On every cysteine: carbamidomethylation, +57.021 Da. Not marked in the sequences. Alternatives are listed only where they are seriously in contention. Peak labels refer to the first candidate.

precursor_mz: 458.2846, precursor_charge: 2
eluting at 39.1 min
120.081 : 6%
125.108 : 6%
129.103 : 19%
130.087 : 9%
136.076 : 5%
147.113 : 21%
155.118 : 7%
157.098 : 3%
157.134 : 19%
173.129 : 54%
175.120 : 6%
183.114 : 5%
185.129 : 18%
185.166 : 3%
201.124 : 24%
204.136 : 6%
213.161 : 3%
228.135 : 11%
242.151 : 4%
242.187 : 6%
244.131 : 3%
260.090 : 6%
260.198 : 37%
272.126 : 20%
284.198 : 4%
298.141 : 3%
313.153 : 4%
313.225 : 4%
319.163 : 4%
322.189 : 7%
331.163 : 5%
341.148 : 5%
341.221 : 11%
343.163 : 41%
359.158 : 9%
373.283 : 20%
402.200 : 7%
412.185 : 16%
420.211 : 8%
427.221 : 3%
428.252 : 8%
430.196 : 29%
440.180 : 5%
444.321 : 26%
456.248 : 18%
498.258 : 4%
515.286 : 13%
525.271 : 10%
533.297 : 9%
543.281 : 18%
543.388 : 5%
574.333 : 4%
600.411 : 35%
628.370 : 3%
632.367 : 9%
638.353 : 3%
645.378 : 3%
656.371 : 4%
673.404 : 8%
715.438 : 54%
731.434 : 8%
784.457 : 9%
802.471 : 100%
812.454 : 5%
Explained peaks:
129.103  y1-H2O
130.087  y1-NH3
147.113  y1
157.098  internal-GV
157.134  internal-AI-CO
173.129  a2
183.114  b2-H2O
185.129  internal-AI
201.124  b2
228.135  internal-GVA
242.187  y2-H2O
260.090  internal-SDG
260.198  y2
272.126  internal-DGV
284.198  internal-VAI
298.141  b3-H2O
341.221  internal-GVAI
343.163  internal-DGVA
359.158  internal-SDGV
373.283  y3
444.321  y4
515.286  a6
525.271  b6-H2O
543.281  b6
543.388  y5
600.411  y6
628.370  a7
638.353  b7-H2O
656.371  b7
715.438  y7
784.457  y8-H2O
802.471  y8
Match: LSDGVAILK (confidence 0.90)
PTMs: none
Formula: C41H74N10O13
Theoretical neutral mass: 914.5437 Da
Precursor mass error: +12.0 ppm
Bonds covered: 8 of 8
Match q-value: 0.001
Observed mass: 914.555 Da

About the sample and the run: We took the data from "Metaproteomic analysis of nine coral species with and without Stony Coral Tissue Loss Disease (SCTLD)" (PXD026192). Experimental condition: organism: Colpophyllia natans; material: coral nubbin (tissue with skeleton). The protease used was trypsin. The mass spectrometer used for acquisition was Orbitrap Fusion Lumos.